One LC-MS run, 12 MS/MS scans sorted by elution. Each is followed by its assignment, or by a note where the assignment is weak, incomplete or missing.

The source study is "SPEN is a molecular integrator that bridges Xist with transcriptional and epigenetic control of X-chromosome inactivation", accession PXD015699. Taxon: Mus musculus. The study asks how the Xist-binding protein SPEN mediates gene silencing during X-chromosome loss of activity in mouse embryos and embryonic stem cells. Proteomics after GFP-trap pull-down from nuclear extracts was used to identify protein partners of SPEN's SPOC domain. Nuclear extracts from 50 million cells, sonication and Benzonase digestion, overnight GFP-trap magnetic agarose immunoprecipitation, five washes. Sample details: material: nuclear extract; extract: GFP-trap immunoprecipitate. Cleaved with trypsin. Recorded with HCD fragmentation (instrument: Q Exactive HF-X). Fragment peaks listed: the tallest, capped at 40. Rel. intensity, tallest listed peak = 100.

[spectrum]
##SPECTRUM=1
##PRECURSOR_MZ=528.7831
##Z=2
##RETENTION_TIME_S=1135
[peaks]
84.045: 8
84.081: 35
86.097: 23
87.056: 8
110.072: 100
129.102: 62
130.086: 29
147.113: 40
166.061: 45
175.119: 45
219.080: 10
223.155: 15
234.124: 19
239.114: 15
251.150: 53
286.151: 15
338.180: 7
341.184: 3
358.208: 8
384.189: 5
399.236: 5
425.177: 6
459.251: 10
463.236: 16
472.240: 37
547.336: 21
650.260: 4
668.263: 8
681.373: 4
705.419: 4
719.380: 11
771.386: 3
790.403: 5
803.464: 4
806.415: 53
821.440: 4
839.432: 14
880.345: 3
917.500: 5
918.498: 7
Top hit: IHSGDKPFR, probability 80%
Neutral mass: 1055.552 Da
Annotation:
y1	175.119
y4	547.336
y6	719.380
y7	806.415
y8++	472.240
b2	251.150
b3	338.180
y8-H2O++	463.236
a2	223.155
internal DKP	341.184
immonium K-NH3	84.081
immonium L/I	86.097
immonium H	110.072

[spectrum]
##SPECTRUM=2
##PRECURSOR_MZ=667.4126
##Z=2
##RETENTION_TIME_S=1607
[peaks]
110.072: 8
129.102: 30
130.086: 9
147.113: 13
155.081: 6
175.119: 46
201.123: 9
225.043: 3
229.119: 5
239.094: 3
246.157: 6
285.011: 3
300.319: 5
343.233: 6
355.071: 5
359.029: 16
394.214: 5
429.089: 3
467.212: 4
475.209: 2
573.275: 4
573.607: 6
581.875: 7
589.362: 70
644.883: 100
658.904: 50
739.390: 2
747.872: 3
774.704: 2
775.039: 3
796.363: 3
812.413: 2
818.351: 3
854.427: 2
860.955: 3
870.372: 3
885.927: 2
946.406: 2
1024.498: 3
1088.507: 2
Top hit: unknown
Neutral mass: 1332.811 Da

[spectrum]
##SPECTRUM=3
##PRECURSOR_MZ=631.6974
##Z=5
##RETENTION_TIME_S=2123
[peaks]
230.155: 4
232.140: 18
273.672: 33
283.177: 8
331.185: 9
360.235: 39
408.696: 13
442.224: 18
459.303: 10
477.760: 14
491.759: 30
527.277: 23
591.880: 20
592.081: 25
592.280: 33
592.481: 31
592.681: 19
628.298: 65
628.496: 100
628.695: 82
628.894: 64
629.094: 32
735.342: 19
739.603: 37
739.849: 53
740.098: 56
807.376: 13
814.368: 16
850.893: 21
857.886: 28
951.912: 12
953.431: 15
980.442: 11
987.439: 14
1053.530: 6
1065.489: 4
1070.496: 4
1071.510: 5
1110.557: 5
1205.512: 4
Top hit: unassigned
Neutral mass: 3153.451 Da

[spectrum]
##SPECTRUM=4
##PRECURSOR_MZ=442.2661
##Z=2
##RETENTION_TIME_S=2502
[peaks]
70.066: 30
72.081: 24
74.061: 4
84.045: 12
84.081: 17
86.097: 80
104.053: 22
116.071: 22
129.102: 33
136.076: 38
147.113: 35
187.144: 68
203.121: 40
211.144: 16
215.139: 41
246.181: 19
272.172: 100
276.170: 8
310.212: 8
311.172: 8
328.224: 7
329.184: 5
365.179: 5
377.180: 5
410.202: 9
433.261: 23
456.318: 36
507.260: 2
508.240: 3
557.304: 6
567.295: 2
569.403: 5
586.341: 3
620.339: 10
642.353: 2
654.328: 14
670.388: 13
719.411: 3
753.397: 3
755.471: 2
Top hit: QGELPLVK, probability 90%
From protein: Cleavage and polyadenylation specificity factor subunit 1 (Cpsf1, Q9EPU4)
Residues: 838-845
Neutral mass: 882.518 Da
Annotation:
y1	147.113
y2	246.181
y4	456.318
y5	569.403
y7	755.471
y1-H2O	129.102
b4-H2O	410.202
b5-H2O	507.260
b5-NH3	508.240
b6-H2O	620.339
b7-H2O	719.411
precursor-H2O++	433.261
internal PLV	310.212
immonium P	70.066
immonium V	72.081
immonium E-H2O	84.045
immonium K-NH3	84.081
immonium L/I	86.097

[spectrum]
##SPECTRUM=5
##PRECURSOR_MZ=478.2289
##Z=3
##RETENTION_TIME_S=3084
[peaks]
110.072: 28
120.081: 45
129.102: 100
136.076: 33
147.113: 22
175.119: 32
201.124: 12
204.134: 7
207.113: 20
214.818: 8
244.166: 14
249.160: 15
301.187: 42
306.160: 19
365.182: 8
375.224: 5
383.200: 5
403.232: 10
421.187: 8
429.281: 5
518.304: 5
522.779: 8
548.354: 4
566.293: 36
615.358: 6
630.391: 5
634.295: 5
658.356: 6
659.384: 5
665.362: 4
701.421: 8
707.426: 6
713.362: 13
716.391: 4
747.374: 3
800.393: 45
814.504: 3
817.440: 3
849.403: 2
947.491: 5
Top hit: none found
Neutral mass: 1431.665 Da

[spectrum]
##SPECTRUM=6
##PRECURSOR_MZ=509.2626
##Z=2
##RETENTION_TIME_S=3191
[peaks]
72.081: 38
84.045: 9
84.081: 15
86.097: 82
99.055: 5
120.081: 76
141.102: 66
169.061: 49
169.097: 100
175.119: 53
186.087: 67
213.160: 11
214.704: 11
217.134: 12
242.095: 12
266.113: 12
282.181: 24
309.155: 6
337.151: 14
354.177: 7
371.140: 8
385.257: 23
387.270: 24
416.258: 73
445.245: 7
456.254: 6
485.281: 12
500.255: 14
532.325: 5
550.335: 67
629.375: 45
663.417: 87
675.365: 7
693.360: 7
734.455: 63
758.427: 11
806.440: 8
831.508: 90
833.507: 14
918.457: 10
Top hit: QMEPFPLR, probability 90%
From protein: Peptide deformylase, mitochondrial (Pdf, S4R2K0)
Residues: 132-139
Neutral mass: 1016.511 Da
Annotation:
y1	175.119
y3	385.257
y4	532.325
y5	629.375
y6	758.427
b2-H2O	242.095
b3-H2O	371.140
precursor-H2O++	500.255
immonium E-H2O	84.045
immonium L/I	86.097
immonium F	120.081
Likely interfering peptide: ANPALYVLR (2+, m/z 508.80): b2 186.087, b4 354.177, y3 387.270, y4 550.335, y5 663.417, y6 734.455, y7 831.508

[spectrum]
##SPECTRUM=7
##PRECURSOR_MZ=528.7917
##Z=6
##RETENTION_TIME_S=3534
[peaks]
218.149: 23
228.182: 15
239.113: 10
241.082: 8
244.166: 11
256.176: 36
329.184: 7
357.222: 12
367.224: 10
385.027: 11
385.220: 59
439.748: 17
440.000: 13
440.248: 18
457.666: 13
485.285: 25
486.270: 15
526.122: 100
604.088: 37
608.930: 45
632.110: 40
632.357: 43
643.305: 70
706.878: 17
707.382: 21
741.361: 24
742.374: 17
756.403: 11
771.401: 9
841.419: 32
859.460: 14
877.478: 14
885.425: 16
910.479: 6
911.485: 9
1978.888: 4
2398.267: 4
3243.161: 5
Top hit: none found
Neutral mass: 3166.707 Da

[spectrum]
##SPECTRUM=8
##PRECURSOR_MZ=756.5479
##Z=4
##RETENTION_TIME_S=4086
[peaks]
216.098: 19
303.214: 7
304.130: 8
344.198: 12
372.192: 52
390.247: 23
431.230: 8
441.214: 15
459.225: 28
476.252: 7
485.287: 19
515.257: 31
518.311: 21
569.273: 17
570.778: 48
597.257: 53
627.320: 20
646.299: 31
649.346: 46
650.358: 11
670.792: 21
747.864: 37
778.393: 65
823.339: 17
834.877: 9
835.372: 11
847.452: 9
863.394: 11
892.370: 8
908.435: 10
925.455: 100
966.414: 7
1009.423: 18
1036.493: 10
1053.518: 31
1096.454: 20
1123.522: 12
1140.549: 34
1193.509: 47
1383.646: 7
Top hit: not identified
Neutral mass: 3022.162 Da

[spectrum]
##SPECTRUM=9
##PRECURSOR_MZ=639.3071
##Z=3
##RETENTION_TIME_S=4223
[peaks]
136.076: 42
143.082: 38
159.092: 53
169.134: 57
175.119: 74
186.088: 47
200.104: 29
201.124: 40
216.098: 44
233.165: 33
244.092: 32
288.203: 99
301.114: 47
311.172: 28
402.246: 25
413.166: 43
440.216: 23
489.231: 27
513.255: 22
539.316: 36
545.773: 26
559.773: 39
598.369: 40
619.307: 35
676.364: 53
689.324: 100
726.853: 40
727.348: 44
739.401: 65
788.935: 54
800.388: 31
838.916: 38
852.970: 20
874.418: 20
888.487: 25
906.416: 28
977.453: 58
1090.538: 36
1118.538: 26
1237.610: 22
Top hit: IDPQTGWPFFVDHNSR, probability 90%
From protein: BAG family molecular chaperone regulator 3 (Bag3, Q9JLV1)
Residues: 32-47
Neutral mass: 1914.899 Da
Annotation:
y1	175.119
y4	513.255
y6	727.348
y7	874.418
y9	1118.538
y9++	559.773
a2	201.124
immonium W	159.092

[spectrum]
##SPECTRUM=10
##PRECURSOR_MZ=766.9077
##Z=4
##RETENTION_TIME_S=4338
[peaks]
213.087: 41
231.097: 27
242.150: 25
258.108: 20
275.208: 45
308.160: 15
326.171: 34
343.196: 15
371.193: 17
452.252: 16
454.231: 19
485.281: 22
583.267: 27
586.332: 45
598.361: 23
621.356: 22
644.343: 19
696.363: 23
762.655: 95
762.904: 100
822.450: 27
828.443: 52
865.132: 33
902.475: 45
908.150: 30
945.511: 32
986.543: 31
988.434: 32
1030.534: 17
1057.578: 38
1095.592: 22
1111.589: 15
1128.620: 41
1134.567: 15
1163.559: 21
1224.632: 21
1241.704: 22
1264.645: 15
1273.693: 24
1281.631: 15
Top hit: unidentified
Neutral mass: 3063.602 Da

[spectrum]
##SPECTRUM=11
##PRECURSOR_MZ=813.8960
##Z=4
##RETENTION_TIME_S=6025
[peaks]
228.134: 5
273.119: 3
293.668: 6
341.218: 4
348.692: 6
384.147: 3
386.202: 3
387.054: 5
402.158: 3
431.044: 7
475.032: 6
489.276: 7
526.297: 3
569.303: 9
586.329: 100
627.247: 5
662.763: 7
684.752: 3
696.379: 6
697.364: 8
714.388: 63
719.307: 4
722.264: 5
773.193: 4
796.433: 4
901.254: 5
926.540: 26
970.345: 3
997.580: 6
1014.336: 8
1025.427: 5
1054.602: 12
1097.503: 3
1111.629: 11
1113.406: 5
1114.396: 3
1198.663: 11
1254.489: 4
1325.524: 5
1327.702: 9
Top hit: none found
Neutral mass: 3251.555 Da

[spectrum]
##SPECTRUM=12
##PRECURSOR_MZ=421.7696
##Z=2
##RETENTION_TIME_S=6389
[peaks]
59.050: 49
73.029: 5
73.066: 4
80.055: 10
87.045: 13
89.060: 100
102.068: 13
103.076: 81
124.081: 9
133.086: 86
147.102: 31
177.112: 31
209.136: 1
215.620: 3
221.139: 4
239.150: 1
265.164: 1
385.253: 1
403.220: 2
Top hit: not identified
Neutral mass: 841.525 Da